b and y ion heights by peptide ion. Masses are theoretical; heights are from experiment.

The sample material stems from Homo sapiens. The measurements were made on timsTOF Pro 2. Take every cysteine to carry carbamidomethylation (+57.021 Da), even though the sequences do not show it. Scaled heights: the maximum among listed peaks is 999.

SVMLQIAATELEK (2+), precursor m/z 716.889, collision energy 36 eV
874.488   999 (y(8)), 318.148   834 (b(3)), 761.404   793 (y(7)), 690.367   784 (y(6)), 1002.547   611 (y(9)), 518.282   578 (y(4)), 276.155   570 (y(2)), 559.291   545 (b(5)),
619.330   471 (y(5)), 672.375   446 (b(6)), 431.232   330 (b(4)), 389.239   289 (y(3)), 1246.671   182 (y(11)), 1115.631   91 (y(10))

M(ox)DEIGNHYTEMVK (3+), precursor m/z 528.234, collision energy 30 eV
539.753   999 (y(9)++), 539.219   706 (b(9)++), 511.242   602 (y(8)++), 596.295   527 (y(10)++), 505.196   494 (b(4)), 454.221   467 (y(7)++), 770.375   440 (y(6)), 660.816   413 (y(11)++),
1077.431   413 (b(9)), 562.218   402 (b(5)), 607.312   369 (y(5)), 907.434   364 (y(7)), 718.330   358 (y(12)++), 263.070   299 (b(2)), 1021.477   277 (y(8)), 246.181   271 (y(2)),
1191.583   261 (y(10)), 377.222   255 (y(3)), 676.261   239 (b(6)), 1078.499   233 (y(9)), 506.264   152 (y(4)), 392.112   136 (b(3)), 1206.473   130 (b(10))

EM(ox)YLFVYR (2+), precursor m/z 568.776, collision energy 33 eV
584.319   999 (y(4)), 437.251   976 (y(3)), 860.466   905 (y(6)), 700.301   705 (b(5)), 697.403   694 (y(5)), 440.149   529 (b(3))

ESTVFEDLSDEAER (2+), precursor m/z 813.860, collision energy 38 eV
619.268   999 (y(5)), 375.199   928 (y(3)), 706.300   787 (y(6)), 934.411   696 (y(8)), 1410.638   626 (y(12)), 504.241   596 (y(4)), 1323.559   575 (b(12)), 1063.454   454 (y(9)),
1210.522   444 (y(10)), 819.384   414 (y(7)), 808.336   323 (b(7)), 1309.591   282 (y(11)), 564.266   131 (b(5))

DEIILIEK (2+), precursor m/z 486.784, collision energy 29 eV
728.492   999 (y(6)), 615.408   801 (y(5)), 502.324   542 (y(4)), 358.161   450 (b(3)), 389.239   413 (y(3)), 857.534   401 (y(7)), 471.245   284 (b(4))

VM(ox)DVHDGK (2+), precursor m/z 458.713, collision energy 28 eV
319.161   999 (y(3)), 456.220   976 (y(4)), 598.265   931 (b(5)), 817.351   795 (y(7)), 362.138   749 (b(3)), 713.292   726 (b(6)), 247.111   545 (b(2)), 670.315   386 (y(6)),
555.289   340 (y(5))

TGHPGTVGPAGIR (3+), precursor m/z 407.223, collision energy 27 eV
513.314   999 (y(5)), 570.336   899 (y(6)), 416.262   780 (y(4)), 296.135   569 (b(3)), 345.224   388 (y(3)), 551.257   357 (b(6)), 827.473   307 (y(9)), 650.326   280 (b(7)),
393.188   265 (b(4)), 770.452   227 (y(8)), 924.526   223 (y(10)), 669.404   184 (y(7)), 288.203   165 (y(2)), 450.210   161 (b(5)), 523.275   88 (b(12)++), 707.347   88 (b(8))

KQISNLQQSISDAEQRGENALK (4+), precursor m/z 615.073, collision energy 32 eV
659.323   999 (y(12)++), 759.381   853 (y(14)++), 615.807   826 (y(11)++), 684.404   721 (b(6)), 571.320   566 (b(5)), 823.411   561 (y(15)++), 715.865   520 (y(13)++), 558.294   461 (y(10)++),
260.197   392 (y(2)), 470.764   388 (b(8)++), 370.245   383 (b(3)), 342.706   379 (b(6)++), 1115.580   374 (y(10)), 514.280   370 (b(9)++), 887.440   370 (y(16)++), 812.462   351 (b(7)),
940.521   342 (b(8)), 707.370   338 (b(13)++), 787.442   301 (y(7)), 457.277   278 (b(4)), 942.482   237 (b(17)++), 1027.553   233 (b(9)), 631.341   228 (y(6)), 331.234   205 (y(3)),
1230.607   201 (y(11)), 522.775   182 (y(9)++), 574.320   105 (y(5)), 1317.639   55 (y(12)), 316.174   50 (y(6)++), 915.501   46 (y(8))

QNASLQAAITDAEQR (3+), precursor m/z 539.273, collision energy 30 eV
719.332   999 (y(6)), 618.284   509 (y(5)), 401.178   290 (b(4)), 360.170   271 (y(6)++), 642.321   268 (b(6)), 713.358   245 (b(7)), 903.453   238 (y(8)), 314.146   222 (b(3)),
832.416   212 (y(7)), 514.262   157 (b(5)), 503.257   140 (y(4)), 784.395   134 (b(8)), 897.479   124 (b(9)), 303.178   114 (y(2)), 974.490   78 (y(9)), 1102.549   78 (y(10))

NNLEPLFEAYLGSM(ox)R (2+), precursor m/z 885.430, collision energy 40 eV
471.220   999 (b(4)), 342.177   839 (b(3)), 1299.640   732 (y(11)), 1089.503   492 (y(9)), 942.435   474 (y(8)), 813.392   427 (y(7)), 579.292   408 (y(5)), 828.425   408 (b(7)),
466.208   375 (y(4)), 742.355   375 (y(6)), 229.093   361 (b(2)), 568.273   244 (b(5)), 409.186   239 (y(3)), 1028.505   225 (b(9)), 1428.683   216 (y(12)), 681.357   206 (b(6)),
1202.587   164 (y(10)), 957.468   136 (b(8))

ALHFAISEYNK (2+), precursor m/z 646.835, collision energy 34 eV
322.187   999 (b(3)), 824.415   934 (y(7)), 1146.558   601 (b(10)), 261.156   577 (y(2)), 971.483   552 (y(8)), 469.256   544 (b(4)), 753.378   536 (y(6)), 640.294   512 (y(5)),
869.452   495 (b(8)), 740.409   471 (b(7)), 553.262   430 (y(4)), 540.293   390 (b(5)), 1108.542   341 (y(9)), 1032.515   333 (b(9)), 424.219   300 (y(3)), 653.377   81 (b(6))

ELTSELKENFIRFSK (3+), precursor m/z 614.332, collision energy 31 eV
799.930   999 (y(13)++), 641.369   425 (y(10)++), 749.407   392 (y(12)++), 847.941   392 (b(14)++), 584.827   332 (y(9)++), 456.259   329 (y(7)++), 537.314   317 (y(4)), 650.398   233 (y(5)),
243.134   221 (b(2)), 520.780   221 (y(8)++), 1040.552   221 (y(8)), 801.435   197 (b(7)), 381.213   188 (y(3)), 911.510   155 (y(7)), 705.891   153 (y(11)++), 1281.731   144 (y(10)),
1168.647   141 (y(9)), 797.467   69 (y(6))